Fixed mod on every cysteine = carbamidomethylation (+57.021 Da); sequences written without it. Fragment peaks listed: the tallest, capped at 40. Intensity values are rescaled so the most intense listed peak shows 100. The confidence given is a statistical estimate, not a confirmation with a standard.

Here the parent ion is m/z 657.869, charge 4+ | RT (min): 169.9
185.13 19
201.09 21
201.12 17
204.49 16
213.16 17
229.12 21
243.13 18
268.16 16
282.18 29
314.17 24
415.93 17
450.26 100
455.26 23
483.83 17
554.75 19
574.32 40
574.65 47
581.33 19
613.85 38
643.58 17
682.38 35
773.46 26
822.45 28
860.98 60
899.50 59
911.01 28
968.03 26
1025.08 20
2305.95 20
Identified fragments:
* 450.26 = y8++
* 860.98 = y15++
* 899.50 = y8
* 574.65 = y15+++ M+1
* 574.32 = y15+++
* 613.85 = y11++
* 682.38 = y12++
* 282.18 = b3
* 968.03 = y17++
* 314.17 = internal AIE
* 455.26 = y12+++
* 201.09 = internal EA
* 229.12 = internal LD
* 185.13 = internal AI
* 581.33 = b6
* 243.13 = internal IE
* 213.16 = internal VL
* 201.12 = internal LD-CO
Interpretation: PAIEAVLDVPFLHIVDPTADALRR
How sure: fairly high
Formula: C120H194N32O34
Theoretical neutral mass: 2627.4435 Da
Explained intensity: 73%
Cleavages seen: 7 of 23
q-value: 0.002
Specificity: one end was not made by the enzyme
Stretches of unproven order: P1-I3, E4-V6, D8-V9, P10-L12, I14-D16, P17-R24

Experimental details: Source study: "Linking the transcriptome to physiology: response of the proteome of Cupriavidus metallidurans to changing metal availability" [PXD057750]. Organism: Cupriavidus metallidurans CH34. The sample: medium: Tris-buffered mineral salt medium with sodium gluconate. Digest: trypsin. Instrument used: Orbitrap Exploris 480. Fragmentation used: HCD.